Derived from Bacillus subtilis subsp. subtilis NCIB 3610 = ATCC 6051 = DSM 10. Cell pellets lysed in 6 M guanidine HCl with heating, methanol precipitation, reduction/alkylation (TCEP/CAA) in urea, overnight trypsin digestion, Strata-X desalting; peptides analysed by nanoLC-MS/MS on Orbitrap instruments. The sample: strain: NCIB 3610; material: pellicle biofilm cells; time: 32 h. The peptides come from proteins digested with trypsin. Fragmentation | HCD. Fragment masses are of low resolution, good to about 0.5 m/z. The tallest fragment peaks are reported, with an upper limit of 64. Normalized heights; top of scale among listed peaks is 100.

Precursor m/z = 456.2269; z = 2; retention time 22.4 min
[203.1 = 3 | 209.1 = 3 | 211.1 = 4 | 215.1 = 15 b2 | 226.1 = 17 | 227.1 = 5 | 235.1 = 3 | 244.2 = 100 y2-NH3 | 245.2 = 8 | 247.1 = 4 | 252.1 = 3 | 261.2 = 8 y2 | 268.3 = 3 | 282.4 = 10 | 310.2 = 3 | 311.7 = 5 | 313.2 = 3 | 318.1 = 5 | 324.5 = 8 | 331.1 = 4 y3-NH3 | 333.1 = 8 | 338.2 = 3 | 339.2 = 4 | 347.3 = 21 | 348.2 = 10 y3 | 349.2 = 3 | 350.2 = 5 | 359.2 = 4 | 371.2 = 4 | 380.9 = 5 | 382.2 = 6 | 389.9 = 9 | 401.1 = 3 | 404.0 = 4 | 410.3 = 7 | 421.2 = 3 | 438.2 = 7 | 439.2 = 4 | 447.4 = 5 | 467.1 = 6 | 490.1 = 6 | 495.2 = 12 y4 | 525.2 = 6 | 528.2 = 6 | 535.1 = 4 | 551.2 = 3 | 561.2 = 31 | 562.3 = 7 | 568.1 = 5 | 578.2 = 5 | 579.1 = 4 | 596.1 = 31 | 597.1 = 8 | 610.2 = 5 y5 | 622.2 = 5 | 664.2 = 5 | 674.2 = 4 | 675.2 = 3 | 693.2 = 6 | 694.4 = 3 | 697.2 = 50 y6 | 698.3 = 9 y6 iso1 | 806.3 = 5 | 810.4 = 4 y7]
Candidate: TLSDFSNK (almost certain, 99%)
Modifications: none
Calculated mass: 910.4396 Da
Precursor mass error: -0.4 ppm
Intensity explained: 38%
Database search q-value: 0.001
Protein: Plipastatin synthase subunit A (ppsA, P39845)
Protein's organism: Bacillus subtilis
Precursor neutral mass: 910.439 Da
Order not fixed by the main ion series: N7-K8